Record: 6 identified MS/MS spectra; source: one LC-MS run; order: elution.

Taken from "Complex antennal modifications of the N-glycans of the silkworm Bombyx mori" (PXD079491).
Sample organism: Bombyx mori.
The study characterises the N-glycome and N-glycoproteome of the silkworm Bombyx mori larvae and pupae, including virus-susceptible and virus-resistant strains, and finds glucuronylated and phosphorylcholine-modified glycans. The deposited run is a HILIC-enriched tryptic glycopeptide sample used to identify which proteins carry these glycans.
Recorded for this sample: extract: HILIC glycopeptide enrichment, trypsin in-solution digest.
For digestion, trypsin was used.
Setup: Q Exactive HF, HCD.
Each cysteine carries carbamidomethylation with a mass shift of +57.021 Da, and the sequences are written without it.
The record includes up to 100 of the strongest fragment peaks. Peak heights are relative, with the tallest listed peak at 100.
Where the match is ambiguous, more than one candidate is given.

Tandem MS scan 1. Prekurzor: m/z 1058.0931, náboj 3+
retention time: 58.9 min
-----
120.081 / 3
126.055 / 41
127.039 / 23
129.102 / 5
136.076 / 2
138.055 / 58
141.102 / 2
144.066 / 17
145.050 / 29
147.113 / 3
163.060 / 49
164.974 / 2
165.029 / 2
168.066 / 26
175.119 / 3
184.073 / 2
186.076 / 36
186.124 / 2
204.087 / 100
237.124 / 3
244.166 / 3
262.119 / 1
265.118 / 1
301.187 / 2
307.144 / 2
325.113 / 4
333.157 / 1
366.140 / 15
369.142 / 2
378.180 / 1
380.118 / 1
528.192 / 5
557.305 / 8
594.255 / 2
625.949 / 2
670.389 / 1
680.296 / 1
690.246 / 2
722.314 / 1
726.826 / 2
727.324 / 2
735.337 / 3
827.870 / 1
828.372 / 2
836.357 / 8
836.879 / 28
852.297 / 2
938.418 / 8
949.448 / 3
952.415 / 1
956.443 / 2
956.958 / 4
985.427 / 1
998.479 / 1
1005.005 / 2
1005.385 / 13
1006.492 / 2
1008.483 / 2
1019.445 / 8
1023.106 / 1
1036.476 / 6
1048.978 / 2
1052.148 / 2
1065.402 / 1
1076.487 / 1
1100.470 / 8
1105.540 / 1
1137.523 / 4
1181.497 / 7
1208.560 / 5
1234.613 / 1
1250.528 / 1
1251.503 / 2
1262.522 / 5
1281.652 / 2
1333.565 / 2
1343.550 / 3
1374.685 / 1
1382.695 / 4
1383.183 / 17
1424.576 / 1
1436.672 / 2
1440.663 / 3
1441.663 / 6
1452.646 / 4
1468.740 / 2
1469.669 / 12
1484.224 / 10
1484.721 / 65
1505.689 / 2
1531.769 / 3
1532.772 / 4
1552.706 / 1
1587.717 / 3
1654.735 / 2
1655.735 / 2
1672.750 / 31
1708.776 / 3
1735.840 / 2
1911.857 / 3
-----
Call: FNATSINQSEACK and an N-glycan of composition HexNAc2Hex8 (+1702.581 Da), position not fixed by the fragments
Est. probability: 90%
Fragment matches: 120.081 [F immonium]; 129.102 [y1-H2O]; 138.055 [oxonium HexNAc fragment]; 144.066 [oxonium HexNAc fragment]; 147.113 [y1]; 168.066 [oxonium HexNAc-2H2O]; 186.076 [oxonium HexNAc-H2O]; 204.087 [oxonium HexNAc]; 262.119 [b2]; 307.144 [y2]; 333.157 [b3]; 366.140 [oxonium HexHexNAc]; 378.180 [y3]; 528.192 [oxonium Hex2HexNAc]; 594.255 [y5]; 625.949 [Y2 3+]; 722.314 [y6]; 735.337 [Y0 2+]; 836.357 [y7]; 836.879 [Y1 2+]; 938.418 [Y2 2+]; 949.448 [y8]; 1019.445 [y9-NH3]; 1036.476 [y9]; 1100.470 [Y4 2+]; 1137.523 [y10]; 1181.497 [Y5 2+]; 1208.560 [y11]; 1469.669 [Y0]; 1672.750 [Y1]

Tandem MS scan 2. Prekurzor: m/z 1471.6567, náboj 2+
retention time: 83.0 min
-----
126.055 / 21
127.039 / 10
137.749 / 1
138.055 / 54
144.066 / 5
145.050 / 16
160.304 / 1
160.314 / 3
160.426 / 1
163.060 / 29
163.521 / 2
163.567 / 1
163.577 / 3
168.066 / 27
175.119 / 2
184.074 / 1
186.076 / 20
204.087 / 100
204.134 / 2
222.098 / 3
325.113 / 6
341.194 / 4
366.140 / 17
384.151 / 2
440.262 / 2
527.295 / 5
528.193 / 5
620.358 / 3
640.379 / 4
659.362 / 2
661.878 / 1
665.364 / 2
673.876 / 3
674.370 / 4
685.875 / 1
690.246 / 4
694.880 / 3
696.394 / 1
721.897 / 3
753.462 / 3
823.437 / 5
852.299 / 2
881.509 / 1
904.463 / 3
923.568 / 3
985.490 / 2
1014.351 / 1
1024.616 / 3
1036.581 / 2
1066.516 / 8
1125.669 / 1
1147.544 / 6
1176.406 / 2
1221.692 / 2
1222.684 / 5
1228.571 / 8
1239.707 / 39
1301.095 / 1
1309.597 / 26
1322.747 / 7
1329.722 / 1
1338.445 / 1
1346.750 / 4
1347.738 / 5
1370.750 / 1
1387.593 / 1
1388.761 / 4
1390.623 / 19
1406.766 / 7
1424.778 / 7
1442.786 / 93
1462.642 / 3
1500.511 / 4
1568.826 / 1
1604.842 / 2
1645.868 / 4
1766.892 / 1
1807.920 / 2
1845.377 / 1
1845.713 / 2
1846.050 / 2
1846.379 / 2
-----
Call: N(+1702.58)TTGLLLSVHGK
Est. probability: 90%
Theoretical neutral mass: 2941.2796 Da
Share of listed intensity explained: 63%
Taxon: Bombyx mori
Residues the ladder does not order: G4-L5, G11-K12
Fragment matches: 138.055 [oxonium HexNAc fragment]; 144.066 [oxonium HexNAc fragment]; 168.066 [oxonium HexNAc-2H2O]; 186.076 [oxonium HexNAc-H2O]; 204.087 [oxonium HexNAc]; 204.134 [y2]; 341.194 [y3]; 366.140 [oxonium HexHexNAc]; 440.262 [y4]; 527.295 [y5]; 528.193 [oxonium Hex2HexNAc]; 620.358 [Y0 2+]; 640.379 [y6]; 696.394 [b7-NH3]; 721.897 [Y1 2+]; 753.462 [y7]; 823.437 [Y2 2+]; 881.509 [b9-H2O]; 904.463 [Y3 2+]; 923.568 [y9]; 985.490 [Y4 2+]; 1024.616 [y10]; 1036.581 [b10]; 1066.516 [Y5 2+]; 1125.669 [y11]; 1239.707 [Y0]; 1442.786 [Y1]; 1645.868 [Y2]; 1807.920 [Y3]

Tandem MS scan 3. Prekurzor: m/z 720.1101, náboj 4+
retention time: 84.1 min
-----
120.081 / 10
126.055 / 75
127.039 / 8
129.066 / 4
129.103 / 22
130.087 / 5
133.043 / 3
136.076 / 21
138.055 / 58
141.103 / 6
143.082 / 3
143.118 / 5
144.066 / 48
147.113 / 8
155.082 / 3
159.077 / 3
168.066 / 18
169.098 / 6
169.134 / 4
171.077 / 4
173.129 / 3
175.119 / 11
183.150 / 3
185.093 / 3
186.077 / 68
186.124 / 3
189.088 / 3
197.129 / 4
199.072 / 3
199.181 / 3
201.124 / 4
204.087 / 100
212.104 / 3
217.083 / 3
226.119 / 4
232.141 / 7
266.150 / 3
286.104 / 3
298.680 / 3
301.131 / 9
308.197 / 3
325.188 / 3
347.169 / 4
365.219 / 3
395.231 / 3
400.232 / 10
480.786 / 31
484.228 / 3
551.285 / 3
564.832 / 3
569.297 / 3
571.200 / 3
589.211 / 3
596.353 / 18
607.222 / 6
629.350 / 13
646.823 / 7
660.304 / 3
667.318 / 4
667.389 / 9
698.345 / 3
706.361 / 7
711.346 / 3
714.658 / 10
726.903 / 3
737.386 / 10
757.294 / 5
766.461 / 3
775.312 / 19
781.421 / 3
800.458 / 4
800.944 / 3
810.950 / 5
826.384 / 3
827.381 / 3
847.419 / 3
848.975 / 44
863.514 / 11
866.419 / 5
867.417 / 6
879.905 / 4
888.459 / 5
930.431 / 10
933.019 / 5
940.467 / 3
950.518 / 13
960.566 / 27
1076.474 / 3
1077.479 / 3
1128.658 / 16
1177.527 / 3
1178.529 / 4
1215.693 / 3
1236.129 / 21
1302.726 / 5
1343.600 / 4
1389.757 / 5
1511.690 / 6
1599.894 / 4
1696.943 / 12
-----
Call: ESSSTDPAPPLSSSPAPPVAPVPQR, carrying O-linked sugar of composition HexNAc2 (+406.159 Da) at an undetermined site
Est. probability: 90%
Fragment matches: 138.055 [oxonium HexNAc fragment]; 141.103 [int PA-CO]; 144.066 [oxonium HexNAc fragment]; 168.066 [oxonium HexNAc-2H2O]; 169.098 [int PA]; 169.134 [int PV-CO]; 173.129 [int LS-CO]; 175.119 [y1]; 185.093 [int SP]; 186.077 [oxonium HexNAc-H2O]; 189.088 [a2]; 197.129 [int PV]; 199.072 [b2-H2O]; 201.124 [int LS]; 204.087 [oxonium HexNAc]; 217.083 [b2]; 226.119 [int PQ]; 266.150 [int PAP]; 286.104 [b3-H2O]; 298.680 [y5 2+]; 308.197 [int PPL]; 325.188 [int VPQ]; 365.219 [int APPV]; 395.231 [int PPLS]; 400.232 [y3]; 480.786 [y9 2+]; 564.832 [y11 2+]; 569.297 [int PPLSSS]; 589.211 [b6-H2O]; 596.353 [y5]; 607.222 [b6]; 667.389 [y6]; 766.461 [y7]; 775.312 [b8]; 848.975 [y17 2+]; 863.514 [y8]; 933.019 [y19 2+]; 960.566 [y9]; 1128.658 [y11]; 1215.693 [y12]; 1236.129 [Y0 2+]; 1302.726 [y13]; 1343.600 [b14]; 1389.757 [y14]; 1511.690 [b16]; 1599.894 [y16]; 1696.943 [y17]

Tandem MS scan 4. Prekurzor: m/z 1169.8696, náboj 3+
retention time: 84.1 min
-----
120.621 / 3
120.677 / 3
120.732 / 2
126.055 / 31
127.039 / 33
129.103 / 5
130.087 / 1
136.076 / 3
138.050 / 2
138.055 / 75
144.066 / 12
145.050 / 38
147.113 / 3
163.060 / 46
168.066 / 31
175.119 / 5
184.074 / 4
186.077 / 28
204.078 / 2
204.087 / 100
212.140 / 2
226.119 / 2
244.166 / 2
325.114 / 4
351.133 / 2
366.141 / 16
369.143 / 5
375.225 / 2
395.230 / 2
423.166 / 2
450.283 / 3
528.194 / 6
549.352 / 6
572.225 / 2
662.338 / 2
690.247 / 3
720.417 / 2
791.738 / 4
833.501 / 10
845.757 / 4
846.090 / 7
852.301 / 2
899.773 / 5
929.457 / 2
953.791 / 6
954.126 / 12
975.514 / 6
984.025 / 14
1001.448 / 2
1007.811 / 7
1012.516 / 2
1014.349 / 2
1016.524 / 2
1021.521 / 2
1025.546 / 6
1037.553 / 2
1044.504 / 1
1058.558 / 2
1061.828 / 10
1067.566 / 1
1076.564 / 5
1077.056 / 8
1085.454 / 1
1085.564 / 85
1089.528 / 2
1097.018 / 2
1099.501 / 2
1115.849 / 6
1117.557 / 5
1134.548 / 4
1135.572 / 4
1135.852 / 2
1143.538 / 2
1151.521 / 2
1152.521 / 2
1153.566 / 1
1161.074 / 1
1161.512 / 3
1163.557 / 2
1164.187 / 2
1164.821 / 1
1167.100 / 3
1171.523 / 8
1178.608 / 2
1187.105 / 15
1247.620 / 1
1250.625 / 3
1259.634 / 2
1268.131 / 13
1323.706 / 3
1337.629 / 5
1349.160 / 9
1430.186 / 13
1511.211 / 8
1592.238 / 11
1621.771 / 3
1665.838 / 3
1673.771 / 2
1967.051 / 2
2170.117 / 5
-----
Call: KAIHVGNLPFNNGTEVEK, glycosylated (about 1541 Da of glycan, composition uncertain)
Est. probability: 90%
Fragment matches: 129.103 [y1-H2O]; 130.087 [y1-NH3]; 138.055 [oxonium HexNAc fragment]; 144.066 [oxonium HexNAc fragment]; 147.113 [y1]; 168.066 [oxonium HexNAc-2H2O]; 186.077 [oxonium HexNAc-H2O]; 204.087 [oxonium HexNAc]; 366.141 [oxonium HexHexNAc]; 375.225 [y3]; 450.283 [b4]; 528.194 [oxonium Hex2HexNAc]; 549.352 [b5]; 662.338 [y6]; 720.417 [b7]; 791.738 [Y2 3+]; 833.501 [b8]; 845.757 [Y3 3+]; 846.090 [Y3 3+ isotope]; 899.773 [Y4 3+]; 953.791 [Y5 3+]; 954.126 [Y5 3+ isotope]; 984.025 [Y0 2+]; 1085.564 [Y1 2+]; 1134.548 [y10]; 1187.105 [Y2 2+]; 1247.620 [y11]; 1268.131 [Y3 2+]; 1349.160 [Y4 2+]; 1430.186 [Y5 2+]; 1967.051 [Y0]; 2170.117 [Y1]

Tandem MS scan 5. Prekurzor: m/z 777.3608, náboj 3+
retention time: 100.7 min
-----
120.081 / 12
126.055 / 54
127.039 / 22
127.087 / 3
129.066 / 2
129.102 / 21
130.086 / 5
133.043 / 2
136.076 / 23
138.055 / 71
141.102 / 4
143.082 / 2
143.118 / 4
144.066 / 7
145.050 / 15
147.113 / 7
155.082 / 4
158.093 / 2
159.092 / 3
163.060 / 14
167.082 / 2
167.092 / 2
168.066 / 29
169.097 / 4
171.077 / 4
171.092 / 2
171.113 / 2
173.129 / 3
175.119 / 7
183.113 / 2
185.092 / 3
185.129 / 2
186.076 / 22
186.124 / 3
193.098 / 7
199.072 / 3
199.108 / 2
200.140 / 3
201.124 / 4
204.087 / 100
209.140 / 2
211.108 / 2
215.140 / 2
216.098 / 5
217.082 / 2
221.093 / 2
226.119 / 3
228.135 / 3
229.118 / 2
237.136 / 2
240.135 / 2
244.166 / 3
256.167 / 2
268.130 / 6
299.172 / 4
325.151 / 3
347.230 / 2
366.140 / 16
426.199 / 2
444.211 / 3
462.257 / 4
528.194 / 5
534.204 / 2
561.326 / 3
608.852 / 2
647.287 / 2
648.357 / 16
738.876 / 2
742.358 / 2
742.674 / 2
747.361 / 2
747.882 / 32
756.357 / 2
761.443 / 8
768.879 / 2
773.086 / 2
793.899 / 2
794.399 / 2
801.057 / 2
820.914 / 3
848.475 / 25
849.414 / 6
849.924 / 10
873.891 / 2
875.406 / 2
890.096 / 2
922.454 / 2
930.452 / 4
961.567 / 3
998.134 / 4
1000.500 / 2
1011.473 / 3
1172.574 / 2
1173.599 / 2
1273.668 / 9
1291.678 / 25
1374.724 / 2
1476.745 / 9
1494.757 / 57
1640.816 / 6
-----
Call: ESNISISVDSLK with an N-glycan of about 1038 Da, composition not settled
Est. probability: 90%
Fragment matches: 129.102 [y1-H2O]; 130.086 [y1-NH3]; 138.055 [oxonium HexNAc fragment]; 144.066 [oxonium HexNAc fragment]; 147.113 [y1]; 168.066 [oxonium HexNAc-2H2O]; 173.129 [int IS-CO]; 183.113 [int IS-H2O]; 186.076 [oxonium HexNAc-H2O]; 199.072 [b2-H2O]; 200.140 [int NI-CO]; 201.124 [int IS]; 204.087 [oxonium HexNAc]; 217.082 [b2]; 228.135 [int NI]; 347.230 [y3]; 366.140 [oxonium HexHexNAc]; 426.199 [b4-H2O]; 444.211 [b4]; 462.257 [y4]; 528.194 [oxonium Hex2HexNAc]; 561.326 [y5]; 648.357 [y6]; 747.882 [Y1 2+]; 761.443 [y7]; 820.914 [Y1+Fuc 2+]; 848.475 [y8]; 922.454 [Y2+Fuc 2+]; 930.452 [Y3 2+]; 961.567 [y9]; 1011.473 [Y4 2+]; 1291.678 [Y0]; 1494.757 [Y1]; 1640.816 [Y1+Fuc]

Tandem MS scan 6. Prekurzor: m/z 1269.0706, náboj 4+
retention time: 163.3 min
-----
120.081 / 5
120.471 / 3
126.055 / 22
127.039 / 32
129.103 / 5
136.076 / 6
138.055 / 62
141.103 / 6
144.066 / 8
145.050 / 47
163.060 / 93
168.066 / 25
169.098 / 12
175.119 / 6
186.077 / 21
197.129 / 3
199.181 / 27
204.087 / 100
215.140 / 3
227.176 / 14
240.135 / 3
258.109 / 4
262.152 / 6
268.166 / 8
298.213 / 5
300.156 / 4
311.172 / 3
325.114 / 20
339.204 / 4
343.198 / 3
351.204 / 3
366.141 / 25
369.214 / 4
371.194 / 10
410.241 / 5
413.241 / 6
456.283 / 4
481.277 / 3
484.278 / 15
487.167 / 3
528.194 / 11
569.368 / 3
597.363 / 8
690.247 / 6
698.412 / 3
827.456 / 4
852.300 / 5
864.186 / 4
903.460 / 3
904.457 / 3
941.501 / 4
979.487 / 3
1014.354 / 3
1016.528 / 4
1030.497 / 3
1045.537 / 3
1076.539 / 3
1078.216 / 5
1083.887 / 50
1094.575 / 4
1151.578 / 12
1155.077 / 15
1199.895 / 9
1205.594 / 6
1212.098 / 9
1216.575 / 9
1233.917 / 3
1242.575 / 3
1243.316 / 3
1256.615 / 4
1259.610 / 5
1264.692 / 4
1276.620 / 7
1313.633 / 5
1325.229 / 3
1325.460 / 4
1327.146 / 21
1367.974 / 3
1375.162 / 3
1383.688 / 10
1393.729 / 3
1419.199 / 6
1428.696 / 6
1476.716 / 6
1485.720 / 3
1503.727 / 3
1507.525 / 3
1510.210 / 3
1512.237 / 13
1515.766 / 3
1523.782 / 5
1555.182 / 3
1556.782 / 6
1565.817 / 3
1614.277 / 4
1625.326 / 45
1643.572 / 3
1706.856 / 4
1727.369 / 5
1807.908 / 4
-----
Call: LIADAITENPQNYHIYEGLSTLTN(+2026.69)ISR
Est. probability: 90%
Theoretical neutral mass: 5072.2277 Da
Share of listed intensity explained: 50%
Residues the ladder does not order: P10-I25
Fragment matches: 136.076 [Y immonium]; 138.055 [oxonium HexNAc fragment]; 144.066 [oxonium HexNAc fragment]; 168.066 [oxonium HexNAc-2H2O]; 175.119 [y1]; 186.077 [oxonium HexNAc-H2O]; 197.129 [int IT-H2O]; 199.181 [a2]; 204.087 [oxonium HexNAc]; 215.140 [int IT]; 227.176 [b2]; 258.109 [int ADA]; 262.152 [y2]; 298.213 [b3]; 300.156 [int IAD]; 366.141 [oxonium HexHexNAc]; 371.194 [int IADA]; 413.241 [b4]; 456.283 [a5]; 484.278 [b5]; 528.194 [oxonium Hex2HexNAc]; 569.368 [a6]; 597.363 [b6]; 698.412 [b7]; 827.456 [b8]; 941.501 [b9]; 1083.887 [Y1 3+]; 1151.578 [Y2 3+]; 1205.594 [Y3 3+]; 1259.610 [Y4 3+]; 1313.633 [Y5 3+]; 1523.782 [Y0 2+]; 1625.326 [Y1 2+]